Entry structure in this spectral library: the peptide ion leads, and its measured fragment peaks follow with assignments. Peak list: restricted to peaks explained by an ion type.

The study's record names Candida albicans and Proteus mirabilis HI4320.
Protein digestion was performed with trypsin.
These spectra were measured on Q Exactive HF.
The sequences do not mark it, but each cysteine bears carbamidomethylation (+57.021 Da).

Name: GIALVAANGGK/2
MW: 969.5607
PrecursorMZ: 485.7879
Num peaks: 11
129.103 94 y1-H2O
130.087 45 y1-NH3
143.118 100 a2
147.113 52 y1
171.113 69 b2
242.150 56 b3
261.155 25 y3
375.199 20 y4
446.236 23 y5
517.277 42 y6
616.346 36 y7
Certainty: 99%

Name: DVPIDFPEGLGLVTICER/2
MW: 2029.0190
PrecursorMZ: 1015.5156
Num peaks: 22
120.081 12 Imm-F
158.093 5 y1-NH3
175.119 21 y1
187.107 11 a2
215.102 8 b2
284.123 8 internal-PEG
304.161 5 y2
312.155 10 b3
326.170 100 internal-PID
397.209 4 internal-PEGL
464.191 10 y3
473.238 15 internal-PIDF
567.313 4 internal-PEGLGL
577.277 4 y4
678.323 17 y5
777.391 10 y6
947.501 22 y8
1060.576 4 y9
1117.607 14 y10
1246.637 6 y11
1343.696 60 y12
1605.799 12 y14
Certainty: 99%